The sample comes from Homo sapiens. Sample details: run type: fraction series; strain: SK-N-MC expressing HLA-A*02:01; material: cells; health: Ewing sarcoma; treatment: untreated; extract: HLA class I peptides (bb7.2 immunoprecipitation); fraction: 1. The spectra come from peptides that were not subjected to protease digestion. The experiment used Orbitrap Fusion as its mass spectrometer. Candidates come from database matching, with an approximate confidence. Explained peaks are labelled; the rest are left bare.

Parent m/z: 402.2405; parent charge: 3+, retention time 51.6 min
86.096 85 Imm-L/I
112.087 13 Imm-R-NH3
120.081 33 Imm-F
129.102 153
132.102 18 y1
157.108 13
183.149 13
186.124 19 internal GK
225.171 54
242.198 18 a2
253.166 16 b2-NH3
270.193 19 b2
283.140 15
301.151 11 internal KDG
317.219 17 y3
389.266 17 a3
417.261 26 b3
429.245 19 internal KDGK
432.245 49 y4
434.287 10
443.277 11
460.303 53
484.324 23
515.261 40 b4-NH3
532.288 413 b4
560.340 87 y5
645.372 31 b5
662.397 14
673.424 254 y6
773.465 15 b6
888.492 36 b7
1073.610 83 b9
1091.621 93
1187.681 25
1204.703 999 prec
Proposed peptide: RIFDIKDGKL
Posterior probability: 0.99
Modifications: none
Elemental formula: C55H93N15O15
Precursor mass error: +1.8 ppm
Backbone bonds with an ion: 7 of 9
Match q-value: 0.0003
Protein match: Actin nucleation-promoting factor WASL (WASL, O00401)
Protein positions: 79-88
Taxon: Homo sapiens
Order not shown by the fragments: R1-I2, G8-K9